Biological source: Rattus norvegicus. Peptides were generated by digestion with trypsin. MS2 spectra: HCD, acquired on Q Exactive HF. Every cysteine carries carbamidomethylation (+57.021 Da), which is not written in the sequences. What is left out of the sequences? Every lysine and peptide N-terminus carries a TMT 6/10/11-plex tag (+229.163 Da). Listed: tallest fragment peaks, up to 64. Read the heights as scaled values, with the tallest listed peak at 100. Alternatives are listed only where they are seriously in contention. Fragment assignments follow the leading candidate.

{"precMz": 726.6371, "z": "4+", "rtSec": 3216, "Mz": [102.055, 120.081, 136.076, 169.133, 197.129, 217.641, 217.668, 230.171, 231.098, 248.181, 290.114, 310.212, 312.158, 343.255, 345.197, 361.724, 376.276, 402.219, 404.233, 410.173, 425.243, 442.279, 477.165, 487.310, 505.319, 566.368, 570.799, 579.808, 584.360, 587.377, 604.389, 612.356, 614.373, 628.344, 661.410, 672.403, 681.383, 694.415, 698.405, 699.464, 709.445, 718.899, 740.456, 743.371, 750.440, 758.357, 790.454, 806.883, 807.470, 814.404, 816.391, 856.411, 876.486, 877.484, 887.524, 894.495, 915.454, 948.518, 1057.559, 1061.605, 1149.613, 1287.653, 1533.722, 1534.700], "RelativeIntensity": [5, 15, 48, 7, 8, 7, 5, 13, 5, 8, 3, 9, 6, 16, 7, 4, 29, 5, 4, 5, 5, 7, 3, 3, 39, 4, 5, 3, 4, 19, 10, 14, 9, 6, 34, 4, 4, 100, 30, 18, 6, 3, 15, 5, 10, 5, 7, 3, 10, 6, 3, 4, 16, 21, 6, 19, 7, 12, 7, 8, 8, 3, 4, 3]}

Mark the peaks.
  376.28 y1
  505.32 y2
  604.39 y3
  661.41 y4
  790.45 y5
  877.48 y6
  948.52 y7
  1061.61 y8
  343.26 b1
  587.38 b3
  750.44 b4
  807.47 b5
  894.50 b6
  1057.56 b7
  1287.65 b9
  1533.72 b11
  487.31 y2-H2O
  876.49 b6-H2O
  169.13 internal PV-CO
  197.13 internal PV
  231.10 internal TE
  310.21 internal PVI
  312.16 internal DPV
  425.24 internal DPVI
  477.17 internal TEMD
  102.06 Imm-E
  120.08 Imm-F
  136.08 Imm-Y
  230.17 cleaved tag

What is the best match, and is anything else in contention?
IPFYGSYTEMDPVIIASEGVEK [0.99]
Likely also present: VNPTVFFDITADGEPLGR, 3+, precursor 726.39. Ions: y4 442.28, y6 628.34, b5 740.46, y7 743.37, y8 814.40, b6 887.52, y9 915.45, b8 1149.61